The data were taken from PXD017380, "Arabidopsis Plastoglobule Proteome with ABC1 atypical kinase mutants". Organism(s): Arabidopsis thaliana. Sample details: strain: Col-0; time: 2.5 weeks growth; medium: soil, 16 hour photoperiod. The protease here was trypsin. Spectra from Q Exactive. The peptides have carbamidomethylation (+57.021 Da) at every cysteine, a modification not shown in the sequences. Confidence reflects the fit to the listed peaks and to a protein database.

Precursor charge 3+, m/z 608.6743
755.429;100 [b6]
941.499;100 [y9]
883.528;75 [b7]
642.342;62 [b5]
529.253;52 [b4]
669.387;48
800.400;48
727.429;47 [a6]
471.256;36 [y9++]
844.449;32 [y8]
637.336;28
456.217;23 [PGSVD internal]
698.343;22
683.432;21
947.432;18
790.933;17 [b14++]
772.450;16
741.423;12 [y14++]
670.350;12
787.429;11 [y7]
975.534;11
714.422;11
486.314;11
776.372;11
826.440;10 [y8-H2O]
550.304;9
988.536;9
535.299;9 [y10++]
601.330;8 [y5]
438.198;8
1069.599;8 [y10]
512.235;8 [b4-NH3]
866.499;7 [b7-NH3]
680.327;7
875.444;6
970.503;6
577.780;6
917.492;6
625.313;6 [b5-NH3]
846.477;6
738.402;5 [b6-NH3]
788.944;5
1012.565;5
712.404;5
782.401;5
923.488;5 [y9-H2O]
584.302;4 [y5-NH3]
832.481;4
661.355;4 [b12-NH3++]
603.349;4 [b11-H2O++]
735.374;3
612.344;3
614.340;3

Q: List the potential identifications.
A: {"RWADLIKPGSVDIEPK": "99%"}

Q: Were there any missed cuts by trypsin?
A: 1 missed: after R1.

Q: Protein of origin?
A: Photosystem I chlorophyll a/b-binding protein 6, chloroplastic (LHCA6, Q8LCQ4), residues 168 to 183; number of other genes with the same peptide: 1.